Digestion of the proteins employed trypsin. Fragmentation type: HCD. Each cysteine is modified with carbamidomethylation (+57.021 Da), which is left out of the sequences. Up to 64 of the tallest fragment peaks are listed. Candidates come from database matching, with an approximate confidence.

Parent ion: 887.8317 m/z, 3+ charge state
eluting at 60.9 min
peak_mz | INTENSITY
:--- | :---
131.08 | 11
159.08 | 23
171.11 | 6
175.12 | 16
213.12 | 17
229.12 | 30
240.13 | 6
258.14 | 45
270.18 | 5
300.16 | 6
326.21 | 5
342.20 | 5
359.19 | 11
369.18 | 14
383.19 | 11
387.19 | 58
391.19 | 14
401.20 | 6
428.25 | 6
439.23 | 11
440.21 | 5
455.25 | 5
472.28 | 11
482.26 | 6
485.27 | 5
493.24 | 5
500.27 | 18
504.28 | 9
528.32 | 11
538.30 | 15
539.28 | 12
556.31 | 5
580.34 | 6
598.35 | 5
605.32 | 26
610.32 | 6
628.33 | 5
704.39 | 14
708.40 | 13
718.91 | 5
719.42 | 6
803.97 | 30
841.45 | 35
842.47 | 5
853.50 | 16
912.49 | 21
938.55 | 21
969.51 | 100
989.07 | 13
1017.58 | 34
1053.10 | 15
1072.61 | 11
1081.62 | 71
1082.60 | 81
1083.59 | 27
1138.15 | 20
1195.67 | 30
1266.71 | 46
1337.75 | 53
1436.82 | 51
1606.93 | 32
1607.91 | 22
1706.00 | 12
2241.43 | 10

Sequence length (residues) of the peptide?
28 residues.

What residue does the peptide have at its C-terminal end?
R, that is, arginine.

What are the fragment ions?
175.12 is y1, 391.19 is y3, 504.28 is y4, 605.32 is y5, 704.39 is y6, 841.45 is y7, 912.49 is y8, 969.51 is y9, 1082.60 is y10, 1195.67 is y11, 598.35 is y11++, 1266.71 is y12, 1337.75 is y13, 1436.82 is y14, 718.91 is y14++, 1606.93 is y16, 803.97 is y16++, 1706.00 is y17, 853.50 is y17++, 938.55 is y19++, 989.07 is y20++, 1017.58 is y21++, 1053.10 is y22++, 1081.62 is y23++, 1138.15 is y24++, 159.08 is b2, 258.14 is b3, 387.19 is b4, 500.27 is b5, 628.33 is b7, 1072.61 is y23-H2O++, 240.13 is b3-H2O, 369.18 is b4-H2O, 482.26 is b5-H2O, 539.28 is b6-H2O, 610.32 is b7-H2O, 131.08 is a2, 359.19 is a4, 472.28 is a5, 171.11 is int AV, 229.12 is int VE, 270.18 is int GLV, 300.16 is int AVE, 342.20 is int VEL, 719.42 is y14++ isotope

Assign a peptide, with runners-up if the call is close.
SAVELGAGTGLVGIVAALLGAHVTITDR (prob. 0.99)

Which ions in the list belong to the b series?
b2, b3, b4, b5 and b7.

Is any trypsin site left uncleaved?
None.

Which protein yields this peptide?
Protein N-lysine methyltransferase METTL21A (METTL21A, Q8WXB1), residues 68 to 95.

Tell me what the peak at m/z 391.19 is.
The signal at m/z 391.19 corresponds to y3, namely the last 3 residues (TDR), charge 1+.